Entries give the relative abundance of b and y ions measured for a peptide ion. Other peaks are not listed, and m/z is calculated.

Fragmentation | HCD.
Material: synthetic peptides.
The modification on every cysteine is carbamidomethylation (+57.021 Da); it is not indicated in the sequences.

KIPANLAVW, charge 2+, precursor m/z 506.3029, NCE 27
205.097 999 y1
242.186 110 b2
304.166 350 y2
319.205 90 b6^2+
354.724 130 b7^2+
404.258 30 b8^2+
524.319 70 b5
637.403 130 b6
708.440 579 b7
770.420 140 y7
807.509 779 b8

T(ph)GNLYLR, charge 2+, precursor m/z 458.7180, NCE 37
175.119 589 y1
282.679 10 y4^2+
288.203 480 y2
451.266 849 y3
564.350 999 y4
678.393 190 y5
735.415 549 y6

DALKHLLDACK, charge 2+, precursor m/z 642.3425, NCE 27
147.113 200 y1
187.071 160 b2
300.155 180 b3
307.143 270 y2
378.181 559 y3
428.250 70 b4
428.721 160 y7^2+
453.756 30 b8^2+
489.274 30 b9^2+
492.768 340 y8^2+
493.208 220 y4
549.310 280 y9^2+
565.309 70 b5
569.290 120 b10^2+
584.829 440 y10^2+
606.292 320 y5
678.393 230 b6
719.376 360 y6
791.477 160 b7
856.435 999 y7
906.504 300 b8
977.541 140 b9
984.530 170 y8
1097.614 20 y9
1137.572 100 b10

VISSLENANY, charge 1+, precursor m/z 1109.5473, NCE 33
182.081 43 y1
213.160 999 b2
296.124 282 y2
300.192 282 b3
387.224 510 b4
481.204 43 y4
500.308 217 b5
629.350 206 b6
743.393 109 b7
814.430 358 b8
928.473 76 b9